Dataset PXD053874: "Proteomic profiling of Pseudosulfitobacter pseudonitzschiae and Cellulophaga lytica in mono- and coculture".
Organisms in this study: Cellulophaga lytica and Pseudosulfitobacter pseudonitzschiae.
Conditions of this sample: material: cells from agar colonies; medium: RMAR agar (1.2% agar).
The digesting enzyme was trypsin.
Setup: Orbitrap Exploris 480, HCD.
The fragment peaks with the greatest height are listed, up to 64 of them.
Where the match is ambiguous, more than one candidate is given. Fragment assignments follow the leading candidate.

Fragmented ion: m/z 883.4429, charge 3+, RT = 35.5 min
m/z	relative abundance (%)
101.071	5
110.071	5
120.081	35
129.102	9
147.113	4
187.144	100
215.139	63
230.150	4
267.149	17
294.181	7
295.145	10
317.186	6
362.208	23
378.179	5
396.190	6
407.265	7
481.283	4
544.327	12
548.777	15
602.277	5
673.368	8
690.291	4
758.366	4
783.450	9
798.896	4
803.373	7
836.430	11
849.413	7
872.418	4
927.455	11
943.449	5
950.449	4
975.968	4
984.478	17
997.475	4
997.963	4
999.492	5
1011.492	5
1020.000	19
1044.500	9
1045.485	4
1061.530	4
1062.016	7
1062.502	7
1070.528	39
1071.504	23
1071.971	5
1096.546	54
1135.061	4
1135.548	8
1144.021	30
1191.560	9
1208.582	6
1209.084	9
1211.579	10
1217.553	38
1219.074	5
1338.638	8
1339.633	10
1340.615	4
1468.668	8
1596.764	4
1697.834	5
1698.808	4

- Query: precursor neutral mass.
  Computed: 2647.307 Da. Method: (m/z − 1.00728) × 3.

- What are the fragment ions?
  187.144 (a2) | 215.139 (b2) | 1096.546 (y8) | 1070.528 (y18²⁺) | 120.081 (Imm-F) | 362.208 (b3) | 1020.000 (y17²⁺) | 984.478 (y16²⁺) | 267.149 (int FF-CO) | 548.777 (y8²⁺) | 544.327 (y4) | 927.455 (y15²⁺) | 836.430 (y6) | 1339.633 (y10) | 1211.579 (y9) | 295.145 (int FF) | 1209.084 (y20-NH3²⁺) | 129.102 (y1-H2O) | 1468.668 (y11) | 1135.548 (y19-NH3²⁺) | 673.368 (y5) | 803.373 (int PYYEHL) | 1062.016 (y18-NH3²⁺) | 849.413 (y13²⁺) | 407.265 (y3) | 294.181 (y2) | 396.190 (int FFT) | 1208.582 (y20-H2O²⁺) | 378.179 (int FFT-H2O) | 1011.492 (y17-NH3²⁺) | 1697.834 (y13) | 101.071 (Imm-Q) | 110.071 (Imm-H) | 999.492 (y7) | 1135.061 (y19-H2O²⁺) | 147.113 (y1) | 1596.764 (y12) | 690.291 (int PYYEH) | 975.968 (y16-NH3²⁺) | 798.896 (y12²⁺) | 230.150 (int TK)

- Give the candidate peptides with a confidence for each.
  TLFFTANGVTKEQDPYYEHLFK, 0.99

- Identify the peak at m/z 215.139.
  Ion b2 is the peak at m/z 215.139: the first 2 residues (TL), charge 1+.

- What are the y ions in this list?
  y1, y2, y3, y4, y5, y6, y7, y8, y9, y10, y11, y12, y13, y15, y16, y17 and y18.